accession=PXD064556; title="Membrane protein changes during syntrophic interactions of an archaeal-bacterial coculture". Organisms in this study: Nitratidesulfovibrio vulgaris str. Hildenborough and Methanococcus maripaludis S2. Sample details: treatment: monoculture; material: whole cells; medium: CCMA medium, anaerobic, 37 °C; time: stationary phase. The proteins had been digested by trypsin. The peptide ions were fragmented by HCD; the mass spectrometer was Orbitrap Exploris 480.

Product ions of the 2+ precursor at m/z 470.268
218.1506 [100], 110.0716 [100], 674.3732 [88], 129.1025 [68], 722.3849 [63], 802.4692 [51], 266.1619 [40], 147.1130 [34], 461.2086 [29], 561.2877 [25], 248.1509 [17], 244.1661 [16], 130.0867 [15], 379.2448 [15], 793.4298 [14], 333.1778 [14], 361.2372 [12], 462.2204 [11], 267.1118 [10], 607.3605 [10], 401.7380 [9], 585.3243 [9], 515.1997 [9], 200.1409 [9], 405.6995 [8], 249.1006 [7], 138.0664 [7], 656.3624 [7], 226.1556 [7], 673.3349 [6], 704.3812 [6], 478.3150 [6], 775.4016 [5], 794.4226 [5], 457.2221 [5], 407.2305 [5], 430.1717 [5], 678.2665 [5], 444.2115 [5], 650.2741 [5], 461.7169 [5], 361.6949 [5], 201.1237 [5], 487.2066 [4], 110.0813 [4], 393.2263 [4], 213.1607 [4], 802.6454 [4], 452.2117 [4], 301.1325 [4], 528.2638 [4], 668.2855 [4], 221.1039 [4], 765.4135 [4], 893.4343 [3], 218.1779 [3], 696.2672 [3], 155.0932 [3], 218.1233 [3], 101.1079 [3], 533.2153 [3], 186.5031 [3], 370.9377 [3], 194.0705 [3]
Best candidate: HKIVEDAK (prob. 99%)
Modifications: none; Elemental formula: C41H70N12O13; Intensity explained: 78%; Species: Methanococcus maripaludis; Stretches of unproven order: none
Fragment ions: y1 at 147.1130, y2 at 218.1506, y3 at 333.1778, y4 at 462.2204, y5 at 561.2877, y6 at 674.3732, y7 at 802.4692, y7 2+ at 401.7380, b2 at 266.1619, b3 at 379.2448, b4 at 478.3150, b5 at 607.3605, b6 at 722.3849, b6 2+ at 361.6949, b7 at 793.4298, y1-H2O at 129.1025, y1-NH3 at 130.0867, y2-H2O at 200.1409, y2-NH3 at 201.1237, y4-H2O at 444.2115, y6-H2O at 656.3624, y7-NH3 2+ at 393.2263, b2-H2O at 248.1509, b3-H2O at 361.2372, b6-H2O at 704.3812, int. IV at 213.1607, imm K at 101.1079, imm H at 110.0716